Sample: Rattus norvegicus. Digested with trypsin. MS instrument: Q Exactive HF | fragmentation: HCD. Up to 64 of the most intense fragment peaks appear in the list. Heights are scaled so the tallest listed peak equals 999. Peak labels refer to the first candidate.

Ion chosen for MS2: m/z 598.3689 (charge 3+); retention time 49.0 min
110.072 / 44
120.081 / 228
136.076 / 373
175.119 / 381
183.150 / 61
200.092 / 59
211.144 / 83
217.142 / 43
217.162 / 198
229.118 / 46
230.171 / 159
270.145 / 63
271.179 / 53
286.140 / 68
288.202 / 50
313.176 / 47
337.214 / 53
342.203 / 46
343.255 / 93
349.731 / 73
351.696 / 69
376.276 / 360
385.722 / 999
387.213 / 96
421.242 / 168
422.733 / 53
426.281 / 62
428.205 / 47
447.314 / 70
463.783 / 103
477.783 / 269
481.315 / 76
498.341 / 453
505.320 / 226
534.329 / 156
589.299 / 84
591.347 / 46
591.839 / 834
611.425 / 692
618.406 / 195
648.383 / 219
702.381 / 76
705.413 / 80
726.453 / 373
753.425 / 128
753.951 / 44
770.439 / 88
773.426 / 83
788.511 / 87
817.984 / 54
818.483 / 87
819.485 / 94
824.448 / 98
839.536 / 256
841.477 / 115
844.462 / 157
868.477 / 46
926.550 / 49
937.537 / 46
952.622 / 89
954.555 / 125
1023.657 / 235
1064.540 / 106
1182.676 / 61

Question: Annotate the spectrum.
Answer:
- 175.119: y1
- 183.150: int LP-CO
- 211.144: int LP
- 229.118: int LD
- 230.171: intact tag
- 270.145: int PTA
- 271.179: y2-NH3
- 288.202: y2
- 342.203: int LLD
- 385.722: b5++
- 421.242: b6++
- 477.783: b7++
- 481.315: y4-NH3
- 498.341: y4
- 534.329: b8++
- 591.839: b9++
- 611.425: y5
- 648.383: b10++
- 726.453: y6
- 770.439: b5
- 824.448: b6-NH3
- 839.536: y7
- 841.477: b6
- 937.537: b7-NH3
- 952.622: y8
- 954.555: b7
- 1023.657: y9
- 1182.676: b9

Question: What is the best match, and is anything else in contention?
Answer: [+229.1629]-RPTADALLDLPLLR (99%)